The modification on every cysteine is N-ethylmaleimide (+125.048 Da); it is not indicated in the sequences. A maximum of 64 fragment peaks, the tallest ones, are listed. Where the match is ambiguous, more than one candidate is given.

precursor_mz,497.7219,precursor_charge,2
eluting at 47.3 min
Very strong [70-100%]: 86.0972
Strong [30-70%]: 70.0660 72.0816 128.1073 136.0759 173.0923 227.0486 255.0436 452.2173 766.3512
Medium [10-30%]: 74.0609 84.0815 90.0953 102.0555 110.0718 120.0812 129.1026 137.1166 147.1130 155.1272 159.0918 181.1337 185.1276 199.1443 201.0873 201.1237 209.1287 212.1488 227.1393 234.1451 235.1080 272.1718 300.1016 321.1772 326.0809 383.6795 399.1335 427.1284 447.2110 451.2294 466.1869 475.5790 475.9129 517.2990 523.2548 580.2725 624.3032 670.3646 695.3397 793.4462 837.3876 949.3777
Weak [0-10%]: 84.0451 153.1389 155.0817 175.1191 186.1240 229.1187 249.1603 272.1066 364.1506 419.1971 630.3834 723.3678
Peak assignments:
ion	m/z
imm. T	74.06
imm. K-NH3	84.08
y1-H2O	129.10
y1	147.11
y2	234.15
a2	272.11
b2	300.10
y3	321.18
y4	452.22
y5	523.25
y6	624.30
y7	695.34
Candidate: CAATAMSSK (good)
Mods: only the fixed ones
Mass error: +3.3 ppm
Matched intensity: 18%
Backbone bonds with an ion: 7 of 8
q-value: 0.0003
Observed mass: 993.429 Da
Residues the ladder does not order: C1-A2

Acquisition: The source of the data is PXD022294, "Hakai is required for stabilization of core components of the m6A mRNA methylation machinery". The specimen is from Drosophila melanogaster. Recorded for this sample: strain: S2R+; material: cells; silac mix: Hakai knockdown (heavy) vs lacZ control knockdown (light), forward. Digestion: trypsin. Fragmentation by HCD; spectra measured on Q Exactive Plus.